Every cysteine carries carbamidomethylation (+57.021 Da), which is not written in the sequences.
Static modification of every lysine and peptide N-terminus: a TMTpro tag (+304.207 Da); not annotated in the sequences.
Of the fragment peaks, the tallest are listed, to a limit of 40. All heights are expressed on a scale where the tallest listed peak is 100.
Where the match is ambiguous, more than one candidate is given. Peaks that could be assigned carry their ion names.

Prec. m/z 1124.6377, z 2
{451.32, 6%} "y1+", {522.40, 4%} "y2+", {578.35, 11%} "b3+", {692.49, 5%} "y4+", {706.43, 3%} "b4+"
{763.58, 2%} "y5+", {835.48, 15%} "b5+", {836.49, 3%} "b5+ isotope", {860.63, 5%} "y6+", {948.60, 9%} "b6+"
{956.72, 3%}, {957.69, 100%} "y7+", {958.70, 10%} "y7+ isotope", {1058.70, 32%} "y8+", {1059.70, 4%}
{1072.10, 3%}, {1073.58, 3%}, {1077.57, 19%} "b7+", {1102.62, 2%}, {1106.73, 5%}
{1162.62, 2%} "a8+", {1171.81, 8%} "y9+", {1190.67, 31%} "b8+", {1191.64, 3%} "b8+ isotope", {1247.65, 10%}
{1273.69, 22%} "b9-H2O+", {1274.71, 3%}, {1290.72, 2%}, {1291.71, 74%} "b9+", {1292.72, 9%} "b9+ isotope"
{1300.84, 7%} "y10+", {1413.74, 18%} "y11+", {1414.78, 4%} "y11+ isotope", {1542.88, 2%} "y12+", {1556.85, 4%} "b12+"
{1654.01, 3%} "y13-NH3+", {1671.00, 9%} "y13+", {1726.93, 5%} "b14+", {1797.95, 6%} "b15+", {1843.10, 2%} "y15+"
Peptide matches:
- TGDQELEITPPAGLAK: near certain, 99%
Matched intensity: 92%; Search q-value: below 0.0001; From protein: Aminopeptidase N (KY5_7107c, A0A291QL00); Neutral mass: 2247.261 Da; Order taken from the database: G2-D3, G13-L14

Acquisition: Sample source (organism): Streptomyces formicae. Sample conditions: material: whole-cell biomass; medium: SFM agar; time: 5 days growth. For digestion, trypsin was used. Instrument: Orbitrap Eclipse, CID. Fragment masses are of low resolution, good to about 0.5 m/z.